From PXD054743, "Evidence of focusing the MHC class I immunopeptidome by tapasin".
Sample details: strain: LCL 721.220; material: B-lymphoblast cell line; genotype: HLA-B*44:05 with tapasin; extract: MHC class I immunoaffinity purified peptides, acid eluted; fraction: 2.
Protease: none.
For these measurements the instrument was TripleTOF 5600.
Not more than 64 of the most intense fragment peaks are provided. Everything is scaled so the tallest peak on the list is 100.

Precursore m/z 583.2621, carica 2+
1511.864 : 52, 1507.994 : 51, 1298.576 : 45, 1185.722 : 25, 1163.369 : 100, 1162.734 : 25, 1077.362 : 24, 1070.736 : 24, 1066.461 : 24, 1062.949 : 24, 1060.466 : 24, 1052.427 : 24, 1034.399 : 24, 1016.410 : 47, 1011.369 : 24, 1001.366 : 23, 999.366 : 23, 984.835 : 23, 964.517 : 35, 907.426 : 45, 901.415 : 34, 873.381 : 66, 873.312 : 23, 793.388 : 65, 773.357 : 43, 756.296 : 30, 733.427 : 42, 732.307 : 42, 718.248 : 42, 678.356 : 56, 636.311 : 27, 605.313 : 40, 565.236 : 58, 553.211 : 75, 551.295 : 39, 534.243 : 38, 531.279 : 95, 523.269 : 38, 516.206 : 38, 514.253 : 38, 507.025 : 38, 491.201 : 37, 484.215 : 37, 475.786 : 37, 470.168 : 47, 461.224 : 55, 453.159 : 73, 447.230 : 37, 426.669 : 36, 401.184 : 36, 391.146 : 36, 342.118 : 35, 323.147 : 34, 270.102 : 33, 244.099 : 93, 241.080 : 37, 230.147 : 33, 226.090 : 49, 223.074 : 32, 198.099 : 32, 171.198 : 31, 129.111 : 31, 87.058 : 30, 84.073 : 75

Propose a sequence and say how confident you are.
EENDFRQDL (confident, 99%)

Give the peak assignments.
- 531.279: y4
- 678.356: y5
- 793.388: y6
- 907.426: y7
- 1034.399: b8
- 514.253: y4-NH3
- 241.080: b2-H2O
- 1016.410: b8-H2O